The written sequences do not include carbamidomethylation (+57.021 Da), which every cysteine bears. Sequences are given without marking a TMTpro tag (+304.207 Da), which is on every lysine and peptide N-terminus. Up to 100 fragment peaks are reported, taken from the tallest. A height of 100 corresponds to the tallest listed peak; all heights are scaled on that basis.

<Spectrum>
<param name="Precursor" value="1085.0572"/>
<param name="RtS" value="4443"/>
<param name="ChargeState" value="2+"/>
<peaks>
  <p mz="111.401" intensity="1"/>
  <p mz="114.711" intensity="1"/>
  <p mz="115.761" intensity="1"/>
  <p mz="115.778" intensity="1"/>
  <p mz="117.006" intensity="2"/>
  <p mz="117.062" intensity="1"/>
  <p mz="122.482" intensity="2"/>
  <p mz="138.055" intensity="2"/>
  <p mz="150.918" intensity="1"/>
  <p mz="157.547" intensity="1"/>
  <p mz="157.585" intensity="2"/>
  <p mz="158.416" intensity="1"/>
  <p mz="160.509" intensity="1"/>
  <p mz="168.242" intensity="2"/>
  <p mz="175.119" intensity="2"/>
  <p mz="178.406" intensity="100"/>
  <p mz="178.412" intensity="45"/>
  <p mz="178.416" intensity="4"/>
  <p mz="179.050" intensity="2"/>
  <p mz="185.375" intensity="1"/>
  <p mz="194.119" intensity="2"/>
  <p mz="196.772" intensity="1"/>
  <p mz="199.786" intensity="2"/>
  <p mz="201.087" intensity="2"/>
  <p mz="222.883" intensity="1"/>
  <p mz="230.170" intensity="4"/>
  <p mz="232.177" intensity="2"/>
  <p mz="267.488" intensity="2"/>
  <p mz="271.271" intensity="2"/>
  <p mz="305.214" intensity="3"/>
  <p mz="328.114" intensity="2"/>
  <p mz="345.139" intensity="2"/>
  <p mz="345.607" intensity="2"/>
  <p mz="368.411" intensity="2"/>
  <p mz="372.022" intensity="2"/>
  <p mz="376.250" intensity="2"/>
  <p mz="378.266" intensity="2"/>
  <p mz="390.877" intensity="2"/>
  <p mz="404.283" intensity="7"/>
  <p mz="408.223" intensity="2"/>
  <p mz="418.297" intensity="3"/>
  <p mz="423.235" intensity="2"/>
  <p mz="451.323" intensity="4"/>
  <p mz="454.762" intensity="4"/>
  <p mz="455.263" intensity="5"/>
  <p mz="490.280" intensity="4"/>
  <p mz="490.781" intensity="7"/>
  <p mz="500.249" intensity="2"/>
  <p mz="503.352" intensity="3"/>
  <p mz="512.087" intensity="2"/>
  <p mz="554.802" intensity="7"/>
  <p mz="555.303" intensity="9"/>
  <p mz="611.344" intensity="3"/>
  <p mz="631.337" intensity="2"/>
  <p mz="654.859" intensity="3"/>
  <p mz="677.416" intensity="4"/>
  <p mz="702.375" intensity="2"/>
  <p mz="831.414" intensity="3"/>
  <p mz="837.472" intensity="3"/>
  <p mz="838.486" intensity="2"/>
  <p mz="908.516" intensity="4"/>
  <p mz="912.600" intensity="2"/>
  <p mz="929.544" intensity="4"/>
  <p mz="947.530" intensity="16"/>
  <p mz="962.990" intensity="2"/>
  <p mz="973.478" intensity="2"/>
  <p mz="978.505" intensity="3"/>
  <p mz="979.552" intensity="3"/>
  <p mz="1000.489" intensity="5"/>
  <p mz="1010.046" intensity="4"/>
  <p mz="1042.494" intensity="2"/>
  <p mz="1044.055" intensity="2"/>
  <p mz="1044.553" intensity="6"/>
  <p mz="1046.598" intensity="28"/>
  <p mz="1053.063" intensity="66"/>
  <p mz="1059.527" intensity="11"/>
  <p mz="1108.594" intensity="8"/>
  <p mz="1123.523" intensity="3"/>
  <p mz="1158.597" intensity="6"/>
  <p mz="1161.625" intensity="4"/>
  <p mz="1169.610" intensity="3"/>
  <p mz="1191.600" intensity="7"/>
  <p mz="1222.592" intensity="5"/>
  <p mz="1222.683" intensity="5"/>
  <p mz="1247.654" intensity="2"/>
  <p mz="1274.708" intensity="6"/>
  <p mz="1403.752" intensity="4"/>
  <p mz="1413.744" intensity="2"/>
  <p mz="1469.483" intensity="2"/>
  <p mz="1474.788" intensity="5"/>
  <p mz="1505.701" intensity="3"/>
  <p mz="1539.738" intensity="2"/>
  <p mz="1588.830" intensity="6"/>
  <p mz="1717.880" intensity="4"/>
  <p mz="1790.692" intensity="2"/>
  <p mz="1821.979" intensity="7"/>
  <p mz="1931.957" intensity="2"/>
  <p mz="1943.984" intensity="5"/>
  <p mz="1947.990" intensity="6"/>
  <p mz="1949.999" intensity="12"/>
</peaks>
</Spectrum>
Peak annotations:
y1+ +R 175.119
y3+ +FT 423.235
y8+ 947.530
y9+ +V 1046.598
y10+ +D 1161.625
y11+ +L 1274.708
y12+ +E 1403.752
y12++ 702.375
y13+ +A 1474.788
y14+ +N 1588.830
y15+ +E 1717.880
b7+ 1123.523
b8+ +V 1222.592
b3-CH4SO+ 631.337
b5-CH4SO+ 831.414
b7-CH4SO+ 1059.527
b8-CH4SO+ 1158.597
prec-CH4SO++ 1053.063
intact tag 305.214
Candidate peptides:
  M[Oxidation]ENAELDVPIQSVFTR (90%)
Share of listed intensity explained: 32%
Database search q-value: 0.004
Taxon: Homo sapiens

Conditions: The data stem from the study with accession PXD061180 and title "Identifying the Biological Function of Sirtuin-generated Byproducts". Source organism: Homo sapiens. Conditions of this sample: strain: HCT116; material: cell lysate; extract: soluble fraction after 48-58 °C heat gradient; multiplexed treatments: water control, O-acetyl-ADP-ribose, ADP-ribose, nicotinamide, NAD, AMP (1 mM each). Proteins were subjected to digestion with trypsin. Setup: Orbitrap Fusion Lumos, HCD.